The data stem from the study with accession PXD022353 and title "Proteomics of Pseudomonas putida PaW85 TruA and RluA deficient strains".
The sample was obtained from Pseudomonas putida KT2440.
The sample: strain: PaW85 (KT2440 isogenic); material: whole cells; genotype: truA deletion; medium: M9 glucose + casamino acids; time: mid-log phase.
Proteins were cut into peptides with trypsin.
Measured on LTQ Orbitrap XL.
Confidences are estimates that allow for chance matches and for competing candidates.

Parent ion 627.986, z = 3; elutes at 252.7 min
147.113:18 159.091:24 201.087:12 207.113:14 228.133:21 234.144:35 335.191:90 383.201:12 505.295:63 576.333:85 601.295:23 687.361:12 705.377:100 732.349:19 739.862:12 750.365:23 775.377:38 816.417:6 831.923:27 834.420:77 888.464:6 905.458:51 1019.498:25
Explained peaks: 147.113 y1, 234.144 y2, 335.191 y3, 505.295 y5, 576.333 y6, 705.377 y7, 834.420 y8, 905.458 y9, 1019.498 y10, 750.365 b6, 687.361 y7-H2O, 732.349 b6-H2O, 201.087 AE internal, 228.133 LN internal, 159.091 immonium W
ID: WTLFAMLNAEEAGITSK
Estimated confidence: tentative
Other possibilities: WTLFAMLNAEEAGLTSK [tentative]
I/L variants: identical fragment masses.